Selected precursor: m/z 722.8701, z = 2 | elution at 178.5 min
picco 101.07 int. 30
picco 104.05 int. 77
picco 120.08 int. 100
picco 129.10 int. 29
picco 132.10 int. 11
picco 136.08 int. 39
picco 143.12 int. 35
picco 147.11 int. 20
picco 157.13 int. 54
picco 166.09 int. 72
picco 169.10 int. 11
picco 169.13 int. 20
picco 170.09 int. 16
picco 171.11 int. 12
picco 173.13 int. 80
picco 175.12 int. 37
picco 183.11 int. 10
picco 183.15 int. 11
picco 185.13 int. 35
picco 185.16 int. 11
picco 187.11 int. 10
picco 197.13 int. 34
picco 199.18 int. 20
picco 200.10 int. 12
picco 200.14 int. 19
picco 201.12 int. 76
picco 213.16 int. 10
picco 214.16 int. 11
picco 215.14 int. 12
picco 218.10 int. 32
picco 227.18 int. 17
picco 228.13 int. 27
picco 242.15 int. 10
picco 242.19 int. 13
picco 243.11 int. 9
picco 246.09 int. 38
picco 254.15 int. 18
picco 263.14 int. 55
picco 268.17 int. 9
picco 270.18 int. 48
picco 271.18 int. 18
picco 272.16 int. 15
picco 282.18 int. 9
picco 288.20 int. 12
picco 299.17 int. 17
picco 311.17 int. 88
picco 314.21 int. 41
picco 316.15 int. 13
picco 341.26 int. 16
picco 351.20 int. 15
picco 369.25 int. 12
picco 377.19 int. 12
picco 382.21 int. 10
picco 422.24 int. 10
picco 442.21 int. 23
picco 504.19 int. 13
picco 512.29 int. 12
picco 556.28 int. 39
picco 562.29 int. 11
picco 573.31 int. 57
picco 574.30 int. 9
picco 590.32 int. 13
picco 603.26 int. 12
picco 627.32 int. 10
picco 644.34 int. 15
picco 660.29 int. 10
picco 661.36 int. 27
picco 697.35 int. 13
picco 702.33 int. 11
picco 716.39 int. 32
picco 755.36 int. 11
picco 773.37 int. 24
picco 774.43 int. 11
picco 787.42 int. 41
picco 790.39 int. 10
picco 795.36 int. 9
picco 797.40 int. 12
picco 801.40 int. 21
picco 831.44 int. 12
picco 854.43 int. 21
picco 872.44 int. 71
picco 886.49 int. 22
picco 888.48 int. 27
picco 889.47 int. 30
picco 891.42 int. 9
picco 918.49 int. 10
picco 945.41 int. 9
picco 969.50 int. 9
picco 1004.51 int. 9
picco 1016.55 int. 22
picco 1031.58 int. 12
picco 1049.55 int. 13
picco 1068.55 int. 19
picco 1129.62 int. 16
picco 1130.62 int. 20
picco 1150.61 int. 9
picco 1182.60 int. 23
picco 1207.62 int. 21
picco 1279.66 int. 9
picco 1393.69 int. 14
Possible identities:
#1 VGIVSSEEAPVNMI (99%)
Modified residues: none; Formula: C62H105N15O22S; Calculated mass: 1443.7279 Da; Error: -1.6 ppm; Explained intensity: 30%; Bond coverage: 8 of 13; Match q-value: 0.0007; Neutral mass: 1443.726 Da; Order not fixed by the main ion series: V1-I3, S5-E8
Marked peaks: Imm-M 104.05, a2 129.10, y1 132.10, a3 242.19, y2 263.14, int APV 268.17, b3 270.18, int PVN 311.17, a4 341.26, b4 369.25, y3 377.19, int APVN 382.21, int PVNM 442.21, y5-NH3 556.28, y5 573.31, y6-NH3 627.32, y6 644.34, b8 801.40, b9-H2O 854.43, b9 872.44, b10 969.50, b11 1068.55, b12 1182.60

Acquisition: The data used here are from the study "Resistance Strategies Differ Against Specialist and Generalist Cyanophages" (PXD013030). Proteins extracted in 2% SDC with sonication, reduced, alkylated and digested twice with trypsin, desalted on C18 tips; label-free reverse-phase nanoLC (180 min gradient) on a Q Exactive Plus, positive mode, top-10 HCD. Sample details: organism: Synechococcus; treatment: cyanophage infection. The protein sample was treated with trypsin for digestion. Spectra were acquired by HCD fragmentation.